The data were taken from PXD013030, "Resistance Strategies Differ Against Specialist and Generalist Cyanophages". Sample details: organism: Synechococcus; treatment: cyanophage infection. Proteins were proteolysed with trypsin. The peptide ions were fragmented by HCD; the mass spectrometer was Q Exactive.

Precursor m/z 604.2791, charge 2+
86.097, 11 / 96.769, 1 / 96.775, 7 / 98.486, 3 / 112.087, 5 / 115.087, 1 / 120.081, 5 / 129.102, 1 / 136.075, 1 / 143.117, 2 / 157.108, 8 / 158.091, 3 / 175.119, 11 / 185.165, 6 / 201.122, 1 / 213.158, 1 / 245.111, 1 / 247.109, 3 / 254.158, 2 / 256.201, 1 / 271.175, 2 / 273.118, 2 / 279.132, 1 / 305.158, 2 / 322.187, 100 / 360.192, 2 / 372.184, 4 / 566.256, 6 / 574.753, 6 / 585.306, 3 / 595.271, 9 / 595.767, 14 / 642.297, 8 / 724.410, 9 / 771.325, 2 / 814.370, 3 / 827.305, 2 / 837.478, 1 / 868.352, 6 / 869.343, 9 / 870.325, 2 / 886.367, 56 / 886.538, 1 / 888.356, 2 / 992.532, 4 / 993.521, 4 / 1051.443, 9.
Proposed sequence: RPWSDDEFR
Chance of being right: 0.75
Other contenders: RPWSDEDFR, probability 0.20
The peaks leave doubt about the order of one residue pair.
Measured neutral mass: 1206.544 Da
Ion assignments for the leading candidate: {"y1": 175.119, "y2": 322.187, "y4": 566.256, "y8": 1051.443, "b2": 254.158, "b5": 642.297, "b7": 886.367, "y1-H2O": 157.108, "y1-NH3": 158.091, "y2-NH3": 305.158, "b7-H2O": 868.352, "b7-NH3": 869.343, "precursor-H2O++": 595.271, "precursor-NH3++": 595.767, "imm R-NH3": 112.087, "imm F": 120.081}